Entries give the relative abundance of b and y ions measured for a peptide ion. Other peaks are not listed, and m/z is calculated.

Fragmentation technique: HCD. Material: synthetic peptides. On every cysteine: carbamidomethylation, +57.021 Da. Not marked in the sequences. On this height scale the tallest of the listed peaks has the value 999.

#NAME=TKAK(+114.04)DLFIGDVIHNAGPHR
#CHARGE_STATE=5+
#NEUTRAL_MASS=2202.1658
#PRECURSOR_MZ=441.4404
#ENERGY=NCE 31
m/z & abundance & ion \\
175.119 & 110 & y1 \\
205.119 & 20 & y3 2+ \\
230.150 & 80 & b2 \\
263.469 & 20 & y7 3+ \\
301.163 & 40 & y8 3+ \\
312.178 & 20 & y2 \\
326.170 & 10 & y6 2+ \\
329.680 & 20 & b5 2+ \\
334.186 & 40 & y9 3+ \\
372.528 & 40 & y10 3+ \\
391.535 & 80 & y11 3+ \\
394.699 & 450 & y7 2+ \\
409.231 & 80 & y3 \\
429.230 & 60 & y12 3+ \\
451.241 & 230 & y8 2+ \\
466.252 & 150 & y4 \\
500.775 & 160 & y9 2+ \\
537.289 & 160 & y5 \\
543.325 & 30 & b4 \\
558.289 & 110 & y10 2+ \\
586.800 & 999 & y11 2+ \\
643.342 & 190 & y12 2+ \\
651.332 & 350 & y6 \\
658.352 & 90 & b5 \\
716.876 & 40 & y13 2+ \\
771.436 & 80 & b6 \\
788.391 & 290 & y7 \\
901.475 & 50 & y8 \\
918.504 & 50 & b7 \\

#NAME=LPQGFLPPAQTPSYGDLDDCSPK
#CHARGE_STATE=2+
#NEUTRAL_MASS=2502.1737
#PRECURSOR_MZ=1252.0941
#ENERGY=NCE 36
m/z & abundance & ion \\
147.113 & 175 & y1 \\
211.144 & 200 & b2 \\
244.166 & 837 & y2 \\
331.198 & 275 & y3 \\
339.203 & 137 & b3 \\
396.224 & 475 & b4 \\
491.228 & 575 & y4 \\
543.293 & 999 & b5 \\
606.255 & 425 & y5 \\
656.377 & 287 & b6 \\
721.282 & 200 & y6 \\
834.366 & 475 & y7 \\
875.883 & 25 & y16 2+ \\
921.519 & 25 & b9 \\
924.409 & 637 & y17 2+ \\
949.393 & 125 & y8 \\
1006.415 & 362 & y9 \\
1169.478 & 187 & y10 \\
1256.510 & 112 & y11 \\
1353.563 & 887 & y12 \\
1454.610 & 150 & y13 \\
1653.706 & 37 & y15 \\
1750.759 & 125 & y16 \\
1847.812 & 312 & y17 \\

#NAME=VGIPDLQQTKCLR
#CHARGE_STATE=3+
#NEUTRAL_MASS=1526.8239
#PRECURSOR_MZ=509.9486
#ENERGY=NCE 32
m/z & abundance & ion \\
157.097 & 40 & b2 \\
175.119 & 40 & y1 \\
270.181 & 30 & b3 \\
288.203 & 10 & y2 \\
448.234 & 70 & y3 \\
467.250 & 30 & y7 2+ \\
523.792 & 230 & y8 2+ \\
576.329 & 40 & y4 \\
581.306 & 150 & y9 2+ \\
620.821 & 50 & b11 2+ \\
629.832 & 999 & y10 2+ \\
677.376 & 90 & y5 \\
686.374 & 20 & y11 2+ \\
714.885 & 50 & y12 2+ \\
805.435 & 120 & y6 \\
933.493 & 70 & y7 \\
1046.578 & 30 & y8 \\
1161.604 & 20 & y9 \\
1258.657 & 10 & y10 \\

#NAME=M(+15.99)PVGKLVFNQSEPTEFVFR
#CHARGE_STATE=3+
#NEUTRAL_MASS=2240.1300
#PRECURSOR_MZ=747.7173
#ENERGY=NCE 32
m/z & abundance & ion \\
175.119 & 80 & y1 \\
245.095 & 80 & b2 \\
322.187 & 60 & y2 \\
344.164 & 80 & b3 \\
421.256 & 50 & y3 \\
444.754 & 20 & b8 2+ \\
448.237 & 140 & y7 2+ \\
501.776 & 10 & b9 2+ \\
529.280 & 20 & b5 \\
565.805 & 10 & b10 2+ \\
568.324 & 150 & y4 \\
642.364 & 50 & b6 \\
697.367 & 100 & y5 \\
741.433 & 60 & b7 \\
798.414 & 160 & y6 \\
888.501 & 30 & b8 \\
895.467 & 999 & y7 \\
949.494 & 20 & y16 2+ \\
1002.544 & 20 & b9 \\
1024.510 & 170 & y8 \\
1047.555 & 10 & y18 2+ \\
1111.542 & 250 & y9 \\
1239.600 & 50 & y10 \\
1353.643 & 30 & y11 \\
1500.712 & 30 & y12 \\

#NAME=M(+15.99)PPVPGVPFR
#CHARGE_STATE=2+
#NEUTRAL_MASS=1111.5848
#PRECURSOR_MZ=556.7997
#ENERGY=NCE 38
m/z & abundance & ion \\
175.119 & 130 & y1 \\
245.095 & 50 & b2 \\
336.695 & 120 & y6 2+ \\
342.148 & 50 & b3 \\
419.240 & 150 & y3 \\
441.217 & 50 & b4 \\
483.282 & 100 & y9 2+ \\
518.309 & 20 & y4 \\
575.330 & 80 & y5 \\
672.383 & 999 & y6 \\
771.451 & 120 & y7 \\
868.504 & 649 & y8 \\
965.557 & 80 & y9 \\

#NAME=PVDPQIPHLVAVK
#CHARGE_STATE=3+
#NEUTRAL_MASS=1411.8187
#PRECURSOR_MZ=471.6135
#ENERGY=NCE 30
m/z & abundance & ion \\
147.113 & 210 & y1 \\
197.128 & 210 & b2 \\
246.181 & 50 & y2 \\
312.155 & 290 & b3 \\
317.218 & 60 & y3 \\
333.719 & 50 & y6 2+ \\
382.245 & 230 & y7 2+ \\
409.208 & 20 & b4 \\
416.287 & 90 & y4 \\
438.787 & 10 & y8 2+ \\
442.735 & 130 & b8 2+ \\
499.277 & 80 & b9 2+ \\
502.816 & 20 & y9 2+ \\
529.371 & 100 & y5 \\
537.267 & 270 & b5 \\
548.811 & 100 & b10 2+ \\
551.343 & 539 & y10 2+ \\
584.330 & 120 & b11 2+ \\
608.856 & 160 & y11 2+ \\
633.864 & 10 & b12 2+ \\
650.351 & 100 & b6 \\
658.390 & 40 & y12 2+ \\
666.430 & 90 & y6 \\
747.404 & 20 & b7 \\
763.482 & 999 & y7 \\
876.567 & 140 & y8 \\
884.462 & 20 & b8 \\
1004.625 & 40 & y9 \\
1101.678 & 20 & y10 \\
1167.652 & 10 & b11 \\

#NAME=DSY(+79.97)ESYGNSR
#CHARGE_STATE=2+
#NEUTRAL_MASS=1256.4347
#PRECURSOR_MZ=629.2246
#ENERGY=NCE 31
m/z & abundance & ion \\
175.119 & 190 & y1 \\
203.066 & 130 & b2 \\
262.151 & 110 & y2 \\
376.194 & 50 & y3 \\
433.215 & 659 & y4 \\
446.096 & 150 & b3 \\
575.138 & 100 & b4 \\
596.279 & 490 & y5 \\
662.171 & 30 & b5 \\
683.311 & 999 & y6 \\
812.353 & 649 & y7 \\
1055.383 & 350 & y8 \\

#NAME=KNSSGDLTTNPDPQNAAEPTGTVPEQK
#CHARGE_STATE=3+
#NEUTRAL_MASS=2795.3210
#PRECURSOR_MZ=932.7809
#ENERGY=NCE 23
m/z & abundance & ion \\
147.113 & 10 & y1 \\
243.145 & 10 & b2 \\
275.171 & 50 & y2 \\
417.209 & 10 & b4 \\
478.756 & 300 & y9 2+ \\
501.267 & 719 & y4 \\
509.744 & 10 & b10 2+ \\
543.277 & 20 & y10 2+ \\
589.258 & 50 & b6 \\
600.335 & 60 & y5 \\
615.784 & 20 & b12 2+ \\
664.310 & 20 & b13 2+ \\
701.383 & 20 & y6 \\
702.342 & 100 & b7 \\
728.339 & 50 & b14 2+ \\
758.404 & 80 & y7 \\
783.892 & 430 & y15 2+ \\
785.361 & 90 & b15 2+ \\
803.389 & 110 & b8 \\
820.879 & 310 & b16 2+ \\
841.405 & 20 & y16 2+ \\
856.398 & 100 & b17 2+ \\
859.452 & 50 & y8 \\
889.931 & 220 & y17 2+ \\
904.437 & 140 & b9 \\
920.919 & 160 & b18 2+ \\
946.953 & 70 & y18 2+ \\
956.505 & 999 & y9 \\
997.477 & 20 & y19 2+ \\
1018.480 & 370 & b10 \\
1019.969 & 10 & b20 2+ \\
1085.547 & 230 & y10 \\
1099.004 & 10 & b22 2+ \\
1148.538 & 40 & b23 2+ \\
1156.584 & 290 & y11 \\
1227.622 & 90 & y12 \\
1230.560 & 430 & b12 \\
1341.664 & 90 & y13 \\
1455.671 & 40 & b14 \\
1566.776 & 50 & y15 \\
1640.751 & 10 & b16 \\
1711.788 & 20 & b17 \\
1840.831 & 50 & b18 \\

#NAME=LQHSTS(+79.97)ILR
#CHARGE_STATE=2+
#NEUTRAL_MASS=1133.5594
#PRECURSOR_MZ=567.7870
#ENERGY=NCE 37
m/z & abundance & ion \\
175.119 & 999 & y1 \\
242.150 & 350 & b2 \\
288.203 & 260 & y2 \\
379.209 & 460 & b3 \\
401.287 & 300 & y3 \\
447.216 & 340 & y7 2+ \\
466.241 & 60 & b4 \\
567.289 & 80 & b5 \\
568.285 & 180 & y4 \\
756.365 & 220 & y6 \\
893.424 & 150 & y7 \\

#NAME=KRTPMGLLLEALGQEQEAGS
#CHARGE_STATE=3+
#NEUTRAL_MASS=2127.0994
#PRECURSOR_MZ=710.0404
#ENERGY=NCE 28
m/z & abundance & ion \\
106.050 & 390 & y1 \\
163.071 & 579 & y2 \\
234.108 & 140 & y3 \\
285.203 & 20 & b2 \\
307.676 & 30 & b5 2+ \\
363.151 & 70 & y4 \\
386.251 & 20 & b3 \\
392.729 & 170 & b7 2+ \\
449.271 & 290 & b8 2+ \\
491.210 & 60 & y5 \\
505.813 & 330 & b9 2+ \\
570.334 & 390 & b10 2+ \\
605.852 & 609 & b11 2+ \\
614.344 & 40 & b5 \\
620.252 & 20 & y6 \\
662.394 & 829 & b12 2+ \\
671.366 & 30 & b6 \\
690.905 & 180 & b13 2+ \\
754.935 & 559 & b14 2+ \\
784.450 & 80 & b7 \\
819.456 & 569 & b15 2+ \\
883.485 & 689 & b16 2+ \\
897.534 & 130 & b8 \\
918.416 & 40 & y9 \\
948.006 & 999 & b17 2+ \\
983.525 & 589 & b18 2+ \\
989.453 & 40 & y10 \\
1010.618 & 40 & b9 \\
1012.036 & 240 & b19 2+ \\
1139.661 & 30 & b10 \\
1210.698 & 40 & b11 \\